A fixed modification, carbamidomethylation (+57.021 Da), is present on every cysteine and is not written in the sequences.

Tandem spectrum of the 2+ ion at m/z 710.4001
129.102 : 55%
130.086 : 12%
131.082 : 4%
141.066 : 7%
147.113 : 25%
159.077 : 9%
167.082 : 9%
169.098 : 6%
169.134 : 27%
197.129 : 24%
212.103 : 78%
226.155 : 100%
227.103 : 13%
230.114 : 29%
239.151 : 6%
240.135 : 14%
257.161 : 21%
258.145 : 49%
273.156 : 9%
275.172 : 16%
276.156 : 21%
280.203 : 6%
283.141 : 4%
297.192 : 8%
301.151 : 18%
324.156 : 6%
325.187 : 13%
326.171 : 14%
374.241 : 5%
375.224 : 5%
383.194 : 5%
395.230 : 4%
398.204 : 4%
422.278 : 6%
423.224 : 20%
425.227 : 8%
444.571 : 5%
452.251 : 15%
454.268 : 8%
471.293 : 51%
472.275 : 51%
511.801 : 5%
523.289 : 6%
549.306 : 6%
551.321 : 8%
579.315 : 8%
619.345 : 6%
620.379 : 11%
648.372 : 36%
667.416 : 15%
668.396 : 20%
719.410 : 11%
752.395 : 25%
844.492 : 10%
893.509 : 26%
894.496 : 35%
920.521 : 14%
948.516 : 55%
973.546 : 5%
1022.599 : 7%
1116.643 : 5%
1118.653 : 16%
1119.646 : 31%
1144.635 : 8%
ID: ASAAPKPEPVPVQ(deam)K [low]; alternatively ASAAPKPEPVPVQK selected as M+1 [low]
The 1 Da shift has two readings: isotope or deamidation.
From protein: PDZ and LIM domain protein 5 (PDLIM5, Q96HC4); Position in protein: 84-97
Interpreted peaks, assuming the first: y1-H2O = 129.10, y1-NH3 = 130.09, a2 = 131.08, b2-H2O = 141.07, y1 = 147.11, b2 = 159.08, int(AP) = 169.10, int(PV-CO) = 169.13, int(PV) = 197.13, b3-H2O = 212.10, int(PK) = 226.16, int(PE) = 227.10, b3 = 230.11, int(AAP) = 240.14, y2-H2O = 258.15, a4 = 273.16, y2 = 276.16, b4-H2O = 283.14, int(APK) = 297.19, b4 = 301.15, int(PEP) = 324.16, int(EPV) = 326.17, y3 = 375.22, b5 = 398.20, int(PEPV) = 423.22, b9^2+ = 425.23, int(PKPE) = 452.25, y4-H2O = 454.27, y4 = 472.28, y9^2+ = 511.80, b11^2+ = 523.29, int(PKPEP) = 549.31, y10-H2O^2+ = 551.32, int(PEPVPV) = 619.35, int(PKPEPV) = 648.37, y6 = 668.40, b8 = 752.40, y8 = 894.50, a10 = 920.52, b10 = 948.52, y9 = 1022.60, a12 = 1116.64, y10 = 1119.65, b12 = 1144.64

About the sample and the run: The sample is from Homo sapiens. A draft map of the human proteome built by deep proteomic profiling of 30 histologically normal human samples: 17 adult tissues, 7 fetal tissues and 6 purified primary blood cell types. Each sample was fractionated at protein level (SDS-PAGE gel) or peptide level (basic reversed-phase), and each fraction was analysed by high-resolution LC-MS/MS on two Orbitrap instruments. Recorded for this sample: clinical group: histologically normal; time: adult; material: heart; extract: basic reversed-phase peptide fractionation; method: basic reversed-phase fractionation, LTQ Orbitrap Elite; fraction: 24. The peptides result from digestion with trypsin. Precursors were fragmented using HCD.